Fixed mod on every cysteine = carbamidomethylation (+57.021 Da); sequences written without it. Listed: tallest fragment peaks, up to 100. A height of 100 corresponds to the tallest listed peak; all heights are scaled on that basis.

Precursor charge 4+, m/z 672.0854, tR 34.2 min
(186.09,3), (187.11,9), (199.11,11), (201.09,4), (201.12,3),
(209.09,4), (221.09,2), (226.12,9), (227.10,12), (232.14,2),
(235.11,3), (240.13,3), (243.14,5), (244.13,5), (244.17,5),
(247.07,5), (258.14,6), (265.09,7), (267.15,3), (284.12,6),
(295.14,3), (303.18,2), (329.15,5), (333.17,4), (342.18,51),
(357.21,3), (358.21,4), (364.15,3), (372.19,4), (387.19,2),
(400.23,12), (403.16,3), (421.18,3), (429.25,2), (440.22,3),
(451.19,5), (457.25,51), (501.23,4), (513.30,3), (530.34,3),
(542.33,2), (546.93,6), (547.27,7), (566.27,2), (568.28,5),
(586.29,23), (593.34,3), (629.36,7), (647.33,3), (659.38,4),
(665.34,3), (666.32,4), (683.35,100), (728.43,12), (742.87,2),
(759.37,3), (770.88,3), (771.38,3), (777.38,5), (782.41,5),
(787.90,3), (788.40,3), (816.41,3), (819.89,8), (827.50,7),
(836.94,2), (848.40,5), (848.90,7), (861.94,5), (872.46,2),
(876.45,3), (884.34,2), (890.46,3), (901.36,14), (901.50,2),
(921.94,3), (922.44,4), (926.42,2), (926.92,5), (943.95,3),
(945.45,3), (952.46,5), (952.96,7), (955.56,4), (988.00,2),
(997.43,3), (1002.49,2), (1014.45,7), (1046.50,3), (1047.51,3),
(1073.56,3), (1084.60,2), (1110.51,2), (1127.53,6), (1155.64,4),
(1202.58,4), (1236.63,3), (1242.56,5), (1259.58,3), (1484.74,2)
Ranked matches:
* NKEENGNDLIDKIGVTM[Dioxidation]VPEGPAGR - highly likely
Modified residues: dioxidation on M17; Molecular formula: C111H185N33O42S; Monoisotopic mass: 2684.3076 Da; Error: +1.8 ppm; Share of listed intensity explained: 69%; Cleavages seen: 18 of 24; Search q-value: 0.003; Protein: Extracellular solute-binding protein family 1 (Cthe_1020, A3DE73); Residues: 304-328; Protein's organism: Acetivibrio thermocellus; Neutral mass: 2684.312 Da; Order not shown by the fragments: N1-K2, N5-D8, K12-I13, G24-R25
Matched peaks:
199.11 internal PE-CO
201.12 internal VT
209.09 internal PE-H2O
226.12 b2-NH3
227.10 internal PE
232.14 y2
240.13 internal KE-H2O
243.14 b2
244.13 internal DK
247.07 internal TM[Dioxidation]-H2O
258.14 internal KE
265.09 internal TM[Dioxidation]
284.12 internal PEG
303.18 y3
333.17 y7-H2O 2+
342.18 y7 2+
357.21 internal IDK
364.15 internal VTM[Dioxidation]
372.19 b3
387.19 internal KEE
400.23 y4
421.18 internal GVTM[Dioxidation]
440.22 y5-NH3
451.19 b8 2+
457.25 y5
501.23 b4
568.28 y6-H2O
586.29 y6
665.34 y7-H2O
666.32 y7-NH3
683.35 y7
770.88 b14 2+
771.38 y15-NH3 2+
782.41 y8
861.94 b16-H2O 2+
884.34 b8-NH3
901.36 b8
943.95 b17-NH3 2+
945.45 y9
952.46 b17 2+
952.96 b17 2+ 13C
997.43 b9-NH3
1014.45 b9
1046.50 y10
1047.51 y10 13C
1110.51 b10-NH3
1127.53 b10
1202.58 y12
1242.56 b11

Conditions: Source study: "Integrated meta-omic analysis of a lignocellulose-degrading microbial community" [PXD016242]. Experimental condition: organism: SEM1b microbial consortium (Ruminiclostridium thermocellum, Coprothermobacter proteolyticus, Methanothermobacter thermautotrophicus and others); material: cells from culture; medium: spruce cellulose medium; time: 23 h. The protease used was trypsin. Tandem mass spectra were obtained on Q Exactive by means of HCD fragmentation.